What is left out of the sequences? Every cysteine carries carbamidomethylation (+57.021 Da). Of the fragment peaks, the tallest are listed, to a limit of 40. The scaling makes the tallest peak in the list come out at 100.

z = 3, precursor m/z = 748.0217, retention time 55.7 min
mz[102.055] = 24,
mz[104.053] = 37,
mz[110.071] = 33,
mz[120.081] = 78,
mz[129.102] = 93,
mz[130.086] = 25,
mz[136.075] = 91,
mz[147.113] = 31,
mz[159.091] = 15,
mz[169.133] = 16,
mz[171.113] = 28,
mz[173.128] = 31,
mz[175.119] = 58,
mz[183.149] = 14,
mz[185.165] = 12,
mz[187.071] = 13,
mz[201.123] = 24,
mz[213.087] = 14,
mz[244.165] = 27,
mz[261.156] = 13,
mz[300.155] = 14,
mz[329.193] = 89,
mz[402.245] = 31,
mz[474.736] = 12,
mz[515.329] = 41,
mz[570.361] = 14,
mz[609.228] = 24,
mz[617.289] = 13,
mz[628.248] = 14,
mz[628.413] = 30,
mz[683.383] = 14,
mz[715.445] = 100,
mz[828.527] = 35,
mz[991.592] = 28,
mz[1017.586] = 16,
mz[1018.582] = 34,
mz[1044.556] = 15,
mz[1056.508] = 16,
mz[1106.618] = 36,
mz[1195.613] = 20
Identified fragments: a1 (102.055), immonium M (104.053), immonium Y (136.075), internal LS-CO (173.128), y1 (175.119), internal LS (201.123), y3 (402.245), y4 (515.329), y5 (628.413), y6 (715.445), y7 (828.527), y8 (991.592), y9 (1106.618)
Candidate: ESERM(+15.99)PCTEDYLSLILNR, likely; else ESERMP(+15.99)CTEDYLSLILNR, long shot
The doubt is over which residue is modified.
Protein: Albumin (ALB, P02769)
Position in protein: 465-482
Measured neutral mass: 2241.043 Da

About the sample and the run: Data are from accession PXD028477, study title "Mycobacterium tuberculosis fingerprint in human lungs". Species listed for the study: Homo sapiens and Mycobacterium tuberculosis H37Rv. The sample: material: exhaled breath condensate; extract: total protein, trypsin digest. enzyme=trypsin. Acquisition was done on Q Exactive HF-X.